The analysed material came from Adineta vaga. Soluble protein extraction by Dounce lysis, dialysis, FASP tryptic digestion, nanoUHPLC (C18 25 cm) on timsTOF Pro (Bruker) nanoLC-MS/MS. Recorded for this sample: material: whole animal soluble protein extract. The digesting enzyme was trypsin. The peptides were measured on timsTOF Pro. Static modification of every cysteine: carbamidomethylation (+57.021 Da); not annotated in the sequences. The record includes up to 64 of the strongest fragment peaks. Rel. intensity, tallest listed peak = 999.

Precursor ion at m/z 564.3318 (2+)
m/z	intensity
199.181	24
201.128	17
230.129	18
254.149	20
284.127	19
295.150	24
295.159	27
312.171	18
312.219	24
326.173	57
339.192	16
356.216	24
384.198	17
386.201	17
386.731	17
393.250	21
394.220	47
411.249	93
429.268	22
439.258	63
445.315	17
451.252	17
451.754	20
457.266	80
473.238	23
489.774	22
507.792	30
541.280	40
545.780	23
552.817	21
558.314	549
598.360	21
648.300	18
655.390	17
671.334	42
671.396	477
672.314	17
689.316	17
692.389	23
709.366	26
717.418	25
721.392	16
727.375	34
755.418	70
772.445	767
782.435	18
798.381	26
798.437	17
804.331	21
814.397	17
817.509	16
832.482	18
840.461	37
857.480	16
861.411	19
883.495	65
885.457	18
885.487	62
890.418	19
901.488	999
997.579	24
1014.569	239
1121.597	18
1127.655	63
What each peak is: 411.249 [y3] | 558.314 [y4] | 671.396 [y5] | 772.445 [y6] | 386.731 [y6^2] | 901.488 [y7] | 451.252 [y7^2] | 1014.569 [y8] | 507.792 [y8^2] | 356.216 [b3] | 457.266 [b4] | 717.418 [b6] | 295.150 [y2-NH3] | 394.220 [y3-NH3] | 541.280 [y4-NH3] | 755.418 [y6-NH3] | 883.495 [y7-H2O] | 439.258 [b4-H2O] | 199.181 [a2] | 429.268 [a4] | 1127.655 [prec]
Best match: ILETIFVHR, probability 99%
Modifications: none
Calculated mass: 1126.6499 Da
Bond coverage: 6 of 8
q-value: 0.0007
Order taken from the database: V7-R9